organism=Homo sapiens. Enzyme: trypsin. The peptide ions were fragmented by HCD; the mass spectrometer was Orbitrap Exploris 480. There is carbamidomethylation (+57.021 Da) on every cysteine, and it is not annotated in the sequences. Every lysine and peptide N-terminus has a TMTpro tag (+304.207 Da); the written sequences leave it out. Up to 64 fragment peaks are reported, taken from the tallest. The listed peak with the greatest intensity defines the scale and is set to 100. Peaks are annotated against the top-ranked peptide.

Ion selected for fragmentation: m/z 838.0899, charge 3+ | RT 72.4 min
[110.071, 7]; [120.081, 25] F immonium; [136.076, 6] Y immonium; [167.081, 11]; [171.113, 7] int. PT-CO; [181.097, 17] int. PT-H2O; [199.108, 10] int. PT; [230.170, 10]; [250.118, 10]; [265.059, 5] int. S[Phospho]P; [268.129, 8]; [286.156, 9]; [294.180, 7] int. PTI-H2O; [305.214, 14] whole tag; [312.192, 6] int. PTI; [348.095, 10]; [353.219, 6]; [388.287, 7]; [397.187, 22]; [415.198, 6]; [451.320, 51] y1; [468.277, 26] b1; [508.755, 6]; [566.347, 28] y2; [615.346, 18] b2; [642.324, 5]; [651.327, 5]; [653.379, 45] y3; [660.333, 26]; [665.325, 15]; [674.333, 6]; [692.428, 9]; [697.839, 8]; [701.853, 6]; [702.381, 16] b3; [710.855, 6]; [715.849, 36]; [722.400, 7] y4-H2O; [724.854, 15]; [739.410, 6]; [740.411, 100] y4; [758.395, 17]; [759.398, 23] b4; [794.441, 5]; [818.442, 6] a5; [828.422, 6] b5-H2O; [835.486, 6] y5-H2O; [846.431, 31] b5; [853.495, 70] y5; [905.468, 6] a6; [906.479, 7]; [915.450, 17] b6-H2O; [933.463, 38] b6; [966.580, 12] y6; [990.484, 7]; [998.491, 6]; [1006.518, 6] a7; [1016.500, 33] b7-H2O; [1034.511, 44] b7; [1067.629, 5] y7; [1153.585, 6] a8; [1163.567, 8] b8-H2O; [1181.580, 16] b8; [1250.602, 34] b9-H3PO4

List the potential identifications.
YFSGSSTFS[Phospho]PTILSSDK
Certainty: almost certain, 98%

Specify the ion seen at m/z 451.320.
The peak at m/z 451.320 comes from y1, that is, the last residue (K), charge 1+.

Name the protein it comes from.
Kinesin-like protein KIF21A (KIF21A, Q7Z4S6), residues 516 to 532.

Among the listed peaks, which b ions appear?
b1, b2, b3, b4, b5, b6, b7 and b8.

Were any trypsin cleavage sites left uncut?
No missed sites.